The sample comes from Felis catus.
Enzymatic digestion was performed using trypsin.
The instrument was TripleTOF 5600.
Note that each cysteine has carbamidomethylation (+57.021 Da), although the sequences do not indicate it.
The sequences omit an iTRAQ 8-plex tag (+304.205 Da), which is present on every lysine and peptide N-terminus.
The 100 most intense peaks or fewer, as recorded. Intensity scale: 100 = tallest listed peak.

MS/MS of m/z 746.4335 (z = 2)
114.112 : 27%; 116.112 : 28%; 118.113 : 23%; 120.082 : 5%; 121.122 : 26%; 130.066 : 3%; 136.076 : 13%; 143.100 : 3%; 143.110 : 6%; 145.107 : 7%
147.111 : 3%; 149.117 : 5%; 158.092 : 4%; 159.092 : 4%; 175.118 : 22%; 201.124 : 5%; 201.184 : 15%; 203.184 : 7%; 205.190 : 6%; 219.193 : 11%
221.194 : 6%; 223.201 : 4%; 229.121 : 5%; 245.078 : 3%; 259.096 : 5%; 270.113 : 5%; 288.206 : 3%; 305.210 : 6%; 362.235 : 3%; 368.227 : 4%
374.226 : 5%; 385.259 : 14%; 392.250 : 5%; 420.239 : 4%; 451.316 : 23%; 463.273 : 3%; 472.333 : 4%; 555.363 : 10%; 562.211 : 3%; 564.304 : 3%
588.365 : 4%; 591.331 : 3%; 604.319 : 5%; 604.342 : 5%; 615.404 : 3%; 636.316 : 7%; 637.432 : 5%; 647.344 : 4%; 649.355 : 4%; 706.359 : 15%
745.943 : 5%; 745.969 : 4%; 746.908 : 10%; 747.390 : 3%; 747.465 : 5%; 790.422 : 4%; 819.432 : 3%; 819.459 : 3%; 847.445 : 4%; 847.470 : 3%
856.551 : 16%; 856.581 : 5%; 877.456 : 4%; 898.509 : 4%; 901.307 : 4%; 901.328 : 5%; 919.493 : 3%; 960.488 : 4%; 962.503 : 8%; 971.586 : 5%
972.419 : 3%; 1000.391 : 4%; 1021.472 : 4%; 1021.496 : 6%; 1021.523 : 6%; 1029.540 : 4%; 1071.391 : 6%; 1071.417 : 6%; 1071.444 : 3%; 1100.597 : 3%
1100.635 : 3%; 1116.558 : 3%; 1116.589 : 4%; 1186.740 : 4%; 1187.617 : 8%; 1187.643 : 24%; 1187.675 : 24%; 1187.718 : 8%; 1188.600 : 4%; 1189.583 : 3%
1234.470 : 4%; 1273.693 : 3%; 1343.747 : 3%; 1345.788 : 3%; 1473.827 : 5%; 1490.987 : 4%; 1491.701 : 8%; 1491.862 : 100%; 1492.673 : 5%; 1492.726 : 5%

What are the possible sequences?
SEDLQTLLLR
Confidence: 0.99

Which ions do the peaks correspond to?
prec (1491.862), tag reporter (116.112), tag reporter (114.112), tag reporter (121.122), b8-NH3 (1187.643), tag reporter (118.113), y1 (175.118), y7 (856.551), b3 (636.316), y8 (971.586), b1 (392.250), b5 (877.456), y1-NH3 (158.092), b6-H2O (960.488), y9 (1100.635), y2 (288.206)

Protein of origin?
Caspase 9 (CASP9, A0ABI7ZB56), residues 413 to 422.

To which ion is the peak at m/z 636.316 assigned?
Ion b3 is the peak at m/z 636.316: the first 3 residues (SED), charge 1+.

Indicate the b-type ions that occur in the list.
b1, b3 and b5.

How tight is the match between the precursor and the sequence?
The calculated m/z comes out at 746.4378, for an error of -5.8 ppm.